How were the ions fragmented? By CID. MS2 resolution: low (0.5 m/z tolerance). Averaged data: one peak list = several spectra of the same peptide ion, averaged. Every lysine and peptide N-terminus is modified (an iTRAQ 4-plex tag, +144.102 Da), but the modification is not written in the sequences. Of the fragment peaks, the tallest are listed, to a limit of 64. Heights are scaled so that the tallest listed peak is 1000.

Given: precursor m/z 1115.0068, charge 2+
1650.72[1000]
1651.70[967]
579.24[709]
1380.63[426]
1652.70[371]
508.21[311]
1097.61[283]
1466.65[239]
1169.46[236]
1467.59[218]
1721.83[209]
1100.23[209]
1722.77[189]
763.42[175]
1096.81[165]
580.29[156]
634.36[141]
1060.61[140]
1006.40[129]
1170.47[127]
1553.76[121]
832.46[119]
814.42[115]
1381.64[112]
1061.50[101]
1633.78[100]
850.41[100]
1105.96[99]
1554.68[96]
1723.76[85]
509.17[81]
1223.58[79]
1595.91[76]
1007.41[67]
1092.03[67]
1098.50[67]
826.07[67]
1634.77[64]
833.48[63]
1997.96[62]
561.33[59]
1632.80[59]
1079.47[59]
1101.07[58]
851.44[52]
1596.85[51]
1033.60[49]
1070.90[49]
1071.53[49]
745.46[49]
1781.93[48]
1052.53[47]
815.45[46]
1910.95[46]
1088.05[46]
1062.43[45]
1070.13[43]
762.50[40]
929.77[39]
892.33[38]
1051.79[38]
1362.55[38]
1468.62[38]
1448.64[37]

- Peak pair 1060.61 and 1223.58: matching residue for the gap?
  The spacing comes out at 162.97. That corresponds to tyrosine (Y), residue mass 163.06.

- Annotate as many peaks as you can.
  y6 634.36
y8 892.33
y9 1006.40
y10 1169.46
y14 1553.76
y15 1650.72
y15++ 826.07
y16 1721.83
b3 508.21
b4 579.24
b7 850.41
b9 1060.61
b10 1223.58
b13 1595.91
b15 1781.93
b16 1910.95
y12-NH3 1362.55
y15-H2O 1632.80
y15-NH3 1633.78
b4-H2O 561.33
b7-H2O 832.46
b6 or y7 763.42
y13 or b12 1466.65
precursor-H2O++ 1105.96
b3 isotope 509.17
b4 isotope 580.29
b7-H2O isotope 833.48
b7 isotope 851.44
y9 isotope 1007.41
b9 isotope 1061.50
y10 isotope 1170.47
y14 isotope 1554.68
b13 isotope 1596.85
y15 isotope 1651.70
y16 isotope 1722.77

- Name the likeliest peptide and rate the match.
  - SFEAPSSPIYNEEGEESGR, 0.99